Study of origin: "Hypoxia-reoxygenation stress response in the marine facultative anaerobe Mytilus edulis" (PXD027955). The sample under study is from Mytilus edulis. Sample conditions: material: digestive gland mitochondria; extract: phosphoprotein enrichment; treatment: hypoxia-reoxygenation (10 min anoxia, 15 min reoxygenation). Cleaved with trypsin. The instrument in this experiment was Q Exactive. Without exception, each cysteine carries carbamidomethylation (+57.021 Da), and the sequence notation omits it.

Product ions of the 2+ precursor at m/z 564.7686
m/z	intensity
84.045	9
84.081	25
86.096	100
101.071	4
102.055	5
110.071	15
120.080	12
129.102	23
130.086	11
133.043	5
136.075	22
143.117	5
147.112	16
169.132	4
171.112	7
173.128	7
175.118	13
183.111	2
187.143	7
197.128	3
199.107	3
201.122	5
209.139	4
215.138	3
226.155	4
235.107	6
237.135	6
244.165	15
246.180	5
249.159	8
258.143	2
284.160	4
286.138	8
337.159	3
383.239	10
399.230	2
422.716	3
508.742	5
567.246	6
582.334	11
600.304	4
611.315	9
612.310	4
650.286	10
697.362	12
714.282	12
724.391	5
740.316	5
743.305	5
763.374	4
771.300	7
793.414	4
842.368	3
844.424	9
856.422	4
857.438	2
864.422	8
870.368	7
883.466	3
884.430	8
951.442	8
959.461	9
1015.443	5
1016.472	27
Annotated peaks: 175.118 -> y1 +R, 567.246 -> y4 +NYD, 714.282 -> y5 +M[Oxidation], 1015.443 -> y8 +STI, 201.122 -> b2 +IS, 650.286 -> y5-CH4SO, 951.442 -> y8-CH4SO, 183.111 -> b2-H2O, 284.160 -> b3-H2O, 173.128 -> a2, 86.096 -> immonium L/I, 136.075 -> immonium Y
Interpretation: ISTIM[Oxidation]NYDR [confident]
Mods: oxidation on M5
Error: -4.8 ppm
Intensity explained: 33%
Cleavages seen: 5 of 8
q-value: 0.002
Protein match: ABCC9 (MEDL_63828, A0A8S3VBW3)
Location: 1578-1586
Taxon: Mytilus edulis
Measured neutral mass: 1127.523 Da
Likely interfering peptide: IGDFDAQHVK/2 at m/z 565.29, with 147.112 -> y1, 171.112 -> b2, 246.180 -> y2, 286.138 -> b3, 383.239 -> y3, 582.334 -> y5, 697.362 -> y6, 844.424 -> y7, 1016.472 -> y9